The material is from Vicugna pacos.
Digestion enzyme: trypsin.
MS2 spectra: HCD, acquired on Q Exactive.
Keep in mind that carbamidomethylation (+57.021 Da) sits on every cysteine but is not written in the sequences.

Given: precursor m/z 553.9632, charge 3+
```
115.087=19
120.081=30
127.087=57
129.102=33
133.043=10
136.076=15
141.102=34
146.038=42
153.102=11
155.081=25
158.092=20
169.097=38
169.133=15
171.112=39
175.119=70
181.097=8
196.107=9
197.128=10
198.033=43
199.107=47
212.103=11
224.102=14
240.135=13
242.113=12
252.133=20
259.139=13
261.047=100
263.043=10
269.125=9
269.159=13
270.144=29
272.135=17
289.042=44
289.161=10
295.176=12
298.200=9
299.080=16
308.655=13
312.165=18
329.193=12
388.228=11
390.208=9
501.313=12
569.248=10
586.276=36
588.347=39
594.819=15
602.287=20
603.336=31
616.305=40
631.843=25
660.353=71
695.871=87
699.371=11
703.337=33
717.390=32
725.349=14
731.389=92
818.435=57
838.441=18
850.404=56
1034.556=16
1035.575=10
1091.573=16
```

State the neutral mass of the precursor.
1658.868 Da, obtained as 3 × (m/z − 1.00728).

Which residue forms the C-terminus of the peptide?
Arginine, symbol R.

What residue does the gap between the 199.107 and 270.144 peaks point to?
A difference of 71.037 is observed; it matches alanine (A), residue mass 71.037.

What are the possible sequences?
TPAAGGPGPVIRPCPGR
Reliability: confident
Other contenders: nothing close

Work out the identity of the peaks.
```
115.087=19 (n/a)
120.081=30 (n/a)
127.087=57 (int GP-CO)
129.102=33 (n/a)
133.043=10 (imm(C(cam)))
136.076=15 (n/a)
141.102=34 (int PA-CO)
146.038=42 (n/a)
153.102=11 (n/a)
155.081=25 (int GP)
158.092=20 (y1-NH3)
169.097=38 (int PA)
169.133=15 (int PV-CO)
171.112=39 (a2)
175.119=70 (y1)
181.097=8 (b2-H2O)
196.107=9 (n/a)
197.128=10 (int PV)
198.033=43 (n/a)
199.107=47 (b2)
212.103=11 (int GGP)
224.102=14 (n/a)
240.135=13 (int PAA)
242.113=12 (n/a)
252.133=20 (b3-H2O)
259.139=13 (n/a)
261.047=100 (n/a)
263.043=10 (n/a)
269.125=9 (int GGPG)
269.159=13 (n/a)
270.144=29 (b3)
272.135=17 (n/a)
289.042=44 (n/a)
289.161=10 (n/a)
295.176=12 (n/a)
298.200=9 (n/a)
299.080=16 (n/a)
308.655=13 (n/a)
312.165=18 (y3-NH3)
329.193=12 (y3)
388.228=11 (n/a)
390.208=9 (n/a)
501.313=12 (n/a)
569.248=10 (y5-NH3)
586.276=36 (y5)
588.347=39 (n/a)
594.819=15 (y11-NH3++)
602.287=20 (n/a)
603.336=31 (y11++)
616.305=40 (n/a)
631.843=25 (y12++)
660.353=71 (y13++)
695.871=87 (y14++)
699.371=11 (n/a)
703.337=33 (n/a)
717.390=32 (n/a)
725.349=14 (y6-NH3)
731.389=92 (y15++)
818.435=57 (n/a)
838.441=18 (y7-NH3)
850.404=56 (n/a)
1034.556=16 (y9-NH3)
1035.575=10 (n/a)
1091.573=16 (y10-NH3)
```

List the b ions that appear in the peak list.
b2 and b3.

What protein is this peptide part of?
Alpha-2-HS-glycoprotein (AHSG, A0A6I9I3Q7), residues 338 to 354.

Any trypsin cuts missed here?
Count: 0.